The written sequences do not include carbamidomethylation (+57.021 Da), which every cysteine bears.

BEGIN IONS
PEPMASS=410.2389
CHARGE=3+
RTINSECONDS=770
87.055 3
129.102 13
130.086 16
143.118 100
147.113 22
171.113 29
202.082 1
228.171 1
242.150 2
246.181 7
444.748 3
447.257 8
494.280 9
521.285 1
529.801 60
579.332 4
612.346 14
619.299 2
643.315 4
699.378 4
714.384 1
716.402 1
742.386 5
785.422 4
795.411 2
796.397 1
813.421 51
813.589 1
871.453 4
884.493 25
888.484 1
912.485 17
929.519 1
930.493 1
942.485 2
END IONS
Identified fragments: N immonium 87.06, y1-H2O 129.10, y1-NH3 130.09, a2 143.12, y1 147.11, b2 171.11, SN internal 202.08, y2-H2O 228.17, b3 242.15, y2 246.18, y8++ 444.75, y4 447.26, y9++ 494.28, y10-NH3++ 521.29, y10++ 529.80, y11++ 579.33, y6 619.30, y8-NH3 871.45, y8 888.48
Peptide call: AVAVLRGDSNVK
Match confidence: firm, 99%
Mods: none
Monoisotopic mass: 1227.6935 Da
Error: +1.1 ppm
Intensity explained: 68%
Cleavages seen: 8 of 11
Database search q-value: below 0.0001
Taxon: Sordaria macrospora
Residues whose order the peaks leave open: L5-R6, G7-D8, S9-N10

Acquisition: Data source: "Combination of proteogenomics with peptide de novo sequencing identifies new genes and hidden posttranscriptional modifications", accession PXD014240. Source organism: Sordaria macrospora. Experimental condition: strain: R19027 (wild type); genotype: wild type; genome: PRJNA391581; material: mycelium; time: 7 days; medium: BMM liquid medium; method: trypsin digestion, pH 8. Enzyme used for proteolysis: trypsin.